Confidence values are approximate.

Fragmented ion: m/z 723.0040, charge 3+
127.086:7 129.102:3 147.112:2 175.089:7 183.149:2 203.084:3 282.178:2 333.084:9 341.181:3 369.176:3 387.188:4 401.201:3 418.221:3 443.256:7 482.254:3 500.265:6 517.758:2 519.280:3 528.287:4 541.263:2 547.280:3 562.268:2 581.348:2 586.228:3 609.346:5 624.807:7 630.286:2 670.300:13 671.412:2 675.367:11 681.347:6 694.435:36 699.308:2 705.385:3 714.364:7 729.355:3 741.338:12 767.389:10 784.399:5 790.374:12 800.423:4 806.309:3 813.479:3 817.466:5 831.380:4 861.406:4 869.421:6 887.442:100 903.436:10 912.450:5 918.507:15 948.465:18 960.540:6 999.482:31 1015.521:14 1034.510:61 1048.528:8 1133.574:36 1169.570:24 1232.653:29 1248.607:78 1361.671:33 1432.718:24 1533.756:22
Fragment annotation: 147.112 [y(1) +K], 418.221 [y(4) +AEA], 675.367 [y(6) +KE], 887.442 [y(8) +PD], 1034.510 [y(9) +F], 517.758 [y(9)++], 1133.574 [y(10) +V], 1248.607 [y(11) +D], 624.807 [y(11)++], 1361.671 [y(12) +I], 681.347 [y(12)++], 1432.718 [y(13) +A], 1533.756 [y(14) +T], 767.389 [y(14)++], 203.084 [b(2) +AM], 806.309 [b(8)], 129.102 [y(1)-H2O], 401.201 [y(4)-NH3], 387.188 [y(7)-NH3++], 869.421 [y(8)-H2O], 175.089 [a(2)], 333.084 [internal-GC(+57.02)D], 341.181 [internal-PDK], 670.300 [internal-PDKEAE]
Top hit: AMGC(+57.02)DVTAIDVFPDKEAEAK
Estimated confidence: 0.99
Formula: C92H147N23O33S2; Share of listed intensity explained: 58%; Backbone bonds with an ion: 11 of 19; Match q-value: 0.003; Protein: Enoyl reductase (ER) domain-containing protein (PPAR00522_LOCUS15430, A0A7S0VAU5); Residues: 270-289; Peptide ends: one end was not made by the enzyme; Order taken from the database: A1-M2, G3-V6, P13-D14, K15-E16, A17-A19

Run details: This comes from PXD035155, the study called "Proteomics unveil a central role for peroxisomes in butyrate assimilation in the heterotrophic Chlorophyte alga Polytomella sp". The sample analysed here came from Polytomella sp. SAG 198.80. Conditions of this sample: strain: SAG 198.80; material: cells; medium: HBP medium with butyrate (1 gC/L); time: exponential growth phase. Protease for the digest: trypsin. The data come from Q Exactive HF.